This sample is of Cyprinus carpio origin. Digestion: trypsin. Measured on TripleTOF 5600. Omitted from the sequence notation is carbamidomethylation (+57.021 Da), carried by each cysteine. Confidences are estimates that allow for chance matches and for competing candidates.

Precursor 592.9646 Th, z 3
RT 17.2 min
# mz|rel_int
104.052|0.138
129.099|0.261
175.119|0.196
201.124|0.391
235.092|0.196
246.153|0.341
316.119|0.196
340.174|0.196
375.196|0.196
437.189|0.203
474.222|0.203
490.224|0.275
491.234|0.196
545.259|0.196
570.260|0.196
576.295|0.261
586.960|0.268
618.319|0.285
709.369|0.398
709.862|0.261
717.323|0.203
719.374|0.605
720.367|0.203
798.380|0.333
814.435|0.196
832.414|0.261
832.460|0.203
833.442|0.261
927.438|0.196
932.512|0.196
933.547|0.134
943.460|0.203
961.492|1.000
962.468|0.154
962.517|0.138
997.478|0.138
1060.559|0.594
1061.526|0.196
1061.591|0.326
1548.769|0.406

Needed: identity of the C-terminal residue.
Arginine, symbol R.

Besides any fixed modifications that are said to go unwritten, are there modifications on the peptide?
No reportable modification.

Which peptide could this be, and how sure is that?
EVMDNKVEITKDEAR, 0.99

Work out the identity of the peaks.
[(961.492, "y8"), (719.374, "y6"), (1060.559, "y9"), (1548.769, "y13"), (709.369, "y12^2+"), (201.124, "a2"), (246.153, "y2"), (798.380, "b7-18"), (618.319, "y5"), (490.224, "y4"), (586.960, "parent-18^3+"), (474.222, "internal TKDE"), (717.323, "b6"), (832.460, "y7"), (175.119, "y1"), (375.196, "y3"), (814.435, "y7-18"), (927.438, "b8-18"), (104.052, "Imm-M")]

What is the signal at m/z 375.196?
What appears at m/z 375.196 is y3, namely the last 3 residues (EAR), charge 1+.

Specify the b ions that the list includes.
b6.